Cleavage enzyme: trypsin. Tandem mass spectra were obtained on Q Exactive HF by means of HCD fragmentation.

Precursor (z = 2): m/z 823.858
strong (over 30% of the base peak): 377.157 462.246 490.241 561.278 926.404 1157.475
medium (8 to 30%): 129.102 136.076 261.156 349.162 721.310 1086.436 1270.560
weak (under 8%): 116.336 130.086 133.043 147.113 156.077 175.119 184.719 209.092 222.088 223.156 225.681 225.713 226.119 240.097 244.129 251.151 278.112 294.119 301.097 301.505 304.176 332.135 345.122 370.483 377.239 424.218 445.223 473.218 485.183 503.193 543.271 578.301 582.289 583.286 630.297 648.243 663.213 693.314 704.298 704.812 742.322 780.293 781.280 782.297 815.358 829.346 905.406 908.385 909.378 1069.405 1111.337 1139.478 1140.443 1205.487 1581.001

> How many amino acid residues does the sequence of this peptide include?
The peptide has 14 residues.

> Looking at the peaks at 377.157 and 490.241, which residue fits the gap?
gap=113.084; residue=leucine or isoleucine (L/I); residue mass=113.084

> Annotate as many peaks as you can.
147.113 y(1) +K; 261.156 y(2) +N; 424.218 y(3) +Y; 582.289 y(5) +GT; 742.322 y(6) +C(cam); 829.346 y(7) +S; 926.404 y(8) +P; 1086.436 y(9) +C(cam); 1157.475 y(10) +A; 1270.560 y(11) +I; 240.097 b(2) +(pyro)-QQ; 377.157 b(3) +H; 490.241 b(4) +I; 561.278 b(5) +A; 721.310 b(6) +C(cam); 129.102 y(1)-H2O; 130.086 y(1)-NH3; 244.129 y(2)-NH3; 908.385 y(8)-H2O; 909.378 y(8)-NH3; 1069.405 y(9)-NH3; 1140.443 y(10)-NH3; 222.088 b(2)-H2O; 473.218 b(4)-NH3; 543.271 b(5)-H2O; 1205.487 b(11)-H2O; 349.162 a(3); 462.246 a(4); 693.314 a(6); 223.156 int HI-CO; 251.151 int HI; 278.112 int YN; 345.122 int C(cam)PS; 503.193 int PSC(cam)GT; 133.043 immonium C(cam); 136.076 immonium Y

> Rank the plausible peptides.
(pyro)-QQHIAC(cam)PSC(cam)GTYNK 0.99